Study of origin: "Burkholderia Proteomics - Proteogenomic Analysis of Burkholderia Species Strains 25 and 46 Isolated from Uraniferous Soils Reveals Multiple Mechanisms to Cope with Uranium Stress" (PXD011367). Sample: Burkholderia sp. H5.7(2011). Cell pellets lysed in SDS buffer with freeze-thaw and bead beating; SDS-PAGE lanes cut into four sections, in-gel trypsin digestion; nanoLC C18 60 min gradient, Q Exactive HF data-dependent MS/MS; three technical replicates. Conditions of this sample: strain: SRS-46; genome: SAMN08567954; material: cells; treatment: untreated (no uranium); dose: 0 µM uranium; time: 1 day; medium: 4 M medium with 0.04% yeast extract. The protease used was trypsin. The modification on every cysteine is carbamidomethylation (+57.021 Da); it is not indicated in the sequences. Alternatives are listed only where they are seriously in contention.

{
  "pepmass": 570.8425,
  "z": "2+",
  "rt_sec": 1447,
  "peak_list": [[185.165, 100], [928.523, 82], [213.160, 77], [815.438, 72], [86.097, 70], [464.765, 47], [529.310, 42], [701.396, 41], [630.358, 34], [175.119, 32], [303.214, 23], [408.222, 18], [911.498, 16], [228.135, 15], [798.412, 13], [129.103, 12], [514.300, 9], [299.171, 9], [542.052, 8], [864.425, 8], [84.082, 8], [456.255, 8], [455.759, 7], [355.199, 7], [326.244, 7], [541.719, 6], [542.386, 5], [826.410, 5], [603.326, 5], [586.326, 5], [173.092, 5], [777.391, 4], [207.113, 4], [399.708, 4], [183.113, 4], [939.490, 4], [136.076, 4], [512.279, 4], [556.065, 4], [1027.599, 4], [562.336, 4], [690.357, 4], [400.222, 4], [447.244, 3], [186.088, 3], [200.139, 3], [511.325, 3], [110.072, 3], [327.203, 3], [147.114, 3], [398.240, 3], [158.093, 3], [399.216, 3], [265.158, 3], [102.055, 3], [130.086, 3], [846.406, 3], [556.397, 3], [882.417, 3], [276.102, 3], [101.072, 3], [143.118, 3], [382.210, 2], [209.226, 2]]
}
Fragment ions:
185.165  a2
928.523  y8
213.160  b2
815.438  y7
86.097  immonium L/I
464.765  y8^2
529.310  y4
701.396  y6
630.358  y5
175.119  y1
303.214  y2
408.222  y7^2
911.498  y8-17
228.135  int. LN
798.412  y7-17
514.300  y9^2
299.171  int. LNA
84.082  immonium K-17
456.255  y8-17^2
455.759  y8-18^2
355.199  int. PEK
326.244  b3
173.092  int. AT
399.708  y7-17^2
512.279  y4-17
1027.599  y9
400.222  int. LNAT
186.088  int. NA
200.139  int. LN-28
511.325  b5
327.203  int. VLN
398.240  int. VLNA
158.093  y1-17
399.216  y7-18^2
102.055  immonium E
Suggested sequence: IVLNATPEKR
ID confidence: toss-up, 50%
Lower-ranked matches: LVLNATPEKR - toss-up, 50%
Leucine and isoleucine cannot be told apart here.